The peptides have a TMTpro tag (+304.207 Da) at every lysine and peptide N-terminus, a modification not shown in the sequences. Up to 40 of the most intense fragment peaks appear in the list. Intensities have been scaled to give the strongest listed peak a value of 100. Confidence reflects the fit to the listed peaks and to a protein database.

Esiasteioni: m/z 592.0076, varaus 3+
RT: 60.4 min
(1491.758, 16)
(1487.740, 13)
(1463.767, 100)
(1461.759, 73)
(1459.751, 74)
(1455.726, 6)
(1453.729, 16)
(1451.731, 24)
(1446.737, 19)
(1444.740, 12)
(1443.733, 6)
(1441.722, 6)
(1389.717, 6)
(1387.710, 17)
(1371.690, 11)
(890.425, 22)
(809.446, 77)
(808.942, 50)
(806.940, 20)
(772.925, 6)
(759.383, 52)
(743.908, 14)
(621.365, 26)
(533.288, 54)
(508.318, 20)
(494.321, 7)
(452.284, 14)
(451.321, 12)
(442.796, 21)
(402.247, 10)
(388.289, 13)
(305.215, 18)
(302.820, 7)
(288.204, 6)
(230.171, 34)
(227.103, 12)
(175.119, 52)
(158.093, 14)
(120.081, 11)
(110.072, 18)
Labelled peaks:
175.12 y1 +R
288.20 y2 +I
402.25 y3 +N
533.29 y4 +M
759.38 y6 +PE
890.43 y7 +M
452.28 b1 +F
442.80 b2²⁺ +K
508.32 b3²⁺ +M
621.37 b5²⁺ +PE
743.91 b7²⁺ +MN
158.09 y1-NH3
120.08 immonium F
305.22 intact tag
Suggested sequence: FKMPEMNIR
Assignment confidence: 99%
Mods: only the fixed ones; Chemical formula: C67[13C]14H134N16[15N]4O19S2; Precursor mass error: +4.7 ppm; Cleavages seen: 7 of 8; Neutral mass: 1773.001 Da

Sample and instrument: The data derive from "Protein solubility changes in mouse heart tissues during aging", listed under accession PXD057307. The biological material was derived from Mus musculus. Experimental condition: material: heart tissue; fraction: 40. For digestion, trypsin was used. The peptide ions were fragmented by HCD; the mass spectrometer was Q Exactive HF.